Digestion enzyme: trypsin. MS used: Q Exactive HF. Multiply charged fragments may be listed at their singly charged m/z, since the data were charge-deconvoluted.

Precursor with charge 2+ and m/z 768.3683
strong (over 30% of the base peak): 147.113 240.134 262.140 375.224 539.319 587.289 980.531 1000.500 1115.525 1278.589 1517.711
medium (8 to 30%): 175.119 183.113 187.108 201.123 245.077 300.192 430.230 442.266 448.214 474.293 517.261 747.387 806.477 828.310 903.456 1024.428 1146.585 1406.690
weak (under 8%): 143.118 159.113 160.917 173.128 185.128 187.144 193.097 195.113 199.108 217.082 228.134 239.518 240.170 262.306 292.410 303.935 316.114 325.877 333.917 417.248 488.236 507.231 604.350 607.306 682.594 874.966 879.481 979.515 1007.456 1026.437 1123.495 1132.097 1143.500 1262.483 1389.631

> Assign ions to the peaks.
1278.59 y10 | 240.13 b2-H2O | 1115.53 y9 | 262.14 y2 | 1000.50 y8 | 375.22 y3 | 147.11 y1 | 1406.69 y11 | 474.29 y4 | 1389.63 b11 | 1143.50 b9-H2O | 217.08 internal DT

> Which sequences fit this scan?
EKYDTDFYVLDK
Probability correct: 0.99

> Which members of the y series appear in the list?
y1, y2, y3, y4, y8, y9, y10 and y11.

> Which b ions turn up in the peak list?
b11.